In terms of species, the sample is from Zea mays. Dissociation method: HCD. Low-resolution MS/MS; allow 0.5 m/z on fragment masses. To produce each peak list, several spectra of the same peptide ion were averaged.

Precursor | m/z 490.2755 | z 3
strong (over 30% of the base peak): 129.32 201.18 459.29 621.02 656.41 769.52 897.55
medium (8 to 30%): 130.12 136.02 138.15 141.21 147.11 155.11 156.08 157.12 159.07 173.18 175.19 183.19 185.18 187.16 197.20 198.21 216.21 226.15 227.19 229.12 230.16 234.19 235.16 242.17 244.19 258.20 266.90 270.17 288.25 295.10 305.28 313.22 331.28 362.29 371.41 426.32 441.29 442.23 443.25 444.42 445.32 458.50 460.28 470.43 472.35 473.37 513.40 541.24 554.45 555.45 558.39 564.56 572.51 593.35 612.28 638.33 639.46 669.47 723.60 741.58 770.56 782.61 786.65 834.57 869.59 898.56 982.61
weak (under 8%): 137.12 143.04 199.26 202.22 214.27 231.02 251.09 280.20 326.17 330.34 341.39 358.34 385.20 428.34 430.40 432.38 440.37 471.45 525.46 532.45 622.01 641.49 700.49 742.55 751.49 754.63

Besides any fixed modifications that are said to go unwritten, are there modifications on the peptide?
No modification to report.

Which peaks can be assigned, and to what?
y1 +K 147.11, y2 +S 234.19, y3 +A 305.28, y4 +G 362.29, y5 +P 459.29, y6 +L 572.51, y7 +Q 700.49, y12(2+) 621.02, b2 +DL 229.12, b4 +SR 472.35, b6 +PS 656.41, b7 +I 769.52, b8 +Q 897.55, y2-H2O 216.21, b7-H2O 751.49, b8-H2O(2+) 440.37, a2 201.18, a3 or y3-NH3 288.25, b10(2+) or y6-H2O 554.45, y5 13C 460.28, b7 13C 770.56, b8 13C 898.56

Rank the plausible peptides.
DLSRPSIQLPGASK 99%

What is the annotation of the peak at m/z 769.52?
The identity of the m/z 769.52 peak is b7: the first 7 residues (DLSRPSI), charge 1+.